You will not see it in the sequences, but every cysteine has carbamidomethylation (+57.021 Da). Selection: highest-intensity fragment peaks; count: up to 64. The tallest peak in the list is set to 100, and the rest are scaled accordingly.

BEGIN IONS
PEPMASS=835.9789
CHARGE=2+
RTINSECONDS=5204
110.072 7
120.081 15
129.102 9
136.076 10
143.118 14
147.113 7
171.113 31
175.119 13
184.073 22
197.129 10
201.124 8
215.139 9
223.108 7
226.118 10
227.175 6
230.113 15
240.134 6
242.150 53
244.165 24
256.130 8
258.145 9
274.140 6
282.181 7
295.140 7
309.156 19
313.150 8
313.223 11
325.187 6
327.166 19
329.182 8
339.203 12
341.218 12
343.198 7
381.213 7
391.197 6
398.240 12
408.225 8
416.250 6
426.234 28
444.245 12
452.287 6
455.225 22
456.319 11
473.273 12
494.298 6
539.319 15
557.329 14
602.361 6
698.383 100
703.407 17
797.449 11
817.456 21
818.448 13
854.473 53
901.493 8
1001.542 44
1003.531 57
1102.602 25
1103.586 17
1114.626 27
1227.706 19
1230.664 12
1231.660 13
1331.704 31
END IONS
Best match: GLSSVILFGVPQTQPK
ID confidence: 0.99
Also possible: none
Modified residues: none | Mass error: +1.8 ppm | Backbone bonds with an ion: 11 of 15 | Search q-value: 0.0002 | From protein: Delta-aminolevulinic acid dehydratase (A0A0F7SJ64) | Protein positions: 72-87 | Organism: Phaffia rhodozyma | Observed mass: 1669.943 Da | Order not fixed by the main ion series: G1-L2, S4-V5, P11-Q12, T13-Q14
Annotation:
147.11 y(1)
244.17 y(2)
473.27 y(4)
698.38 y(6)
797.45 y(7)
854.47 y(8)
1001.54 y(9)
1114.63 y(10)
1227.71 y(11)
171.11 b(2)
258.15 b(3)
444.25 b(5)
557.33 b(6)
129.10 y(1)-H2O
240.13 b(3)-H2O
327.17 b(4)-H2O
426.23 b(5)-H2O
539.32 b(6)-H2O
143.12 a(2)
416.25 a(5)
197.13 VP internal
201.12 LS internal
226.12 PQ internal
227.18 IL internal
230.11 QT internal
256.13 SSV-H2O internal
274.14 SSV internal
325.19 VPQ internal
455.23 PQTQ internal
120.08 F immonium

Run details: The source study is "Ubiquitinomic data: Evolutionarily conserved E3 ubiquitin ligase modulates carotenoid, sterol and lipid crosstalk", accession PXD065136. The material is from Phaffia rhodozyma. Protease used: trypsin. The instrument was Q Exactive HF-X, and the fragmentation method was HCD.